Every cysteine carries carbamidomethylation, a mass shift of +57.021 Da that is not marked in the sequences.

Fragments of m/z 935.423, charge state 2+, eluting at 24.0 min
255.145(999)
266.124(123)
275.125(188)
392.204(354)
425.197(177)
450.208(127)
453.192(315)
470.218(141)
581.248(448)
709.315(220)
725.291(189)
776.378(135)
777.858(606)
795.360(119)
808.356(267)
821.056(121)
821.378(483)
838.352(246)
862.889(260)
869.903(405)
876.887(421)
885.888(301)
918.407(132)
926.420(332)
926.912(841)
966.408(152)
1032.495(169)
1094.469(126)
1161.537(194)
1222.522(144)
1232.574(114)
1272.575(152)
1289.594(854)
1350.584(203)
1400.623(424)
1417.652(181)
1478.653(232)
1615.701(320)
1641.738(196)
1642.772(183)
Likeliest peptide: MPSHQGAEQQQQQHHV (prob. 0.99)
Modifications: none; Molecular formula: C76H116N28O26S; Theoretical neutral mass: 1868.8336 Da; Measured neutral mass: 1868.831 Da; Stretches of unproven order: none
Labelled peaks:
255.145(999) y2
266.124(123) int(HQ)
275.125(188) int(HH)
392.204(354) y3
425.197(177) a4
450.208(127) int(PSHQ)
453.192(315) b4
470.218(141) unknown
581.248(448) b5
709.315(220) b7
725.291(189) unknown
776.378(135) y6
777.858(606) y13^2+
795.360(119) unknown
808.356(267) b14^2+
821.056(121) unknown
821.378(483) y14^2+
838.352(246) b8
862.889(260) unknown
869.903(405) y15^2+
876.887(421) b15^2+
885.888(301) unknown
918.407(132) unknown
926.420(332) prec-H2O^2+
926.912(841) prec-NH3^2+
966.408(152) b9
1032.495(169) y8
1094.469(126) b10
1161.537(194) y9
1222.522(144) b11
1232.574(114) y10
1272.575(152) y11-NH3
1289.594(854) y11
1350.584(203) b12
1400.623(424) y12-NH3
1417.652(181) y12
1478.653(232) b13
1615.701(320) b14
1641.738(196) y14
1642.772(183) unknown

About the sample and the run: The specimen is from Homo sapiens. Recorded for this sample: material: lung tissue; clinical group: lung adenocarcinoma tumor; method: nanoLC-MS/MS, Q Exactive Plus, data-dependent, label-free. Tandem mass spectra were obtained by HCD.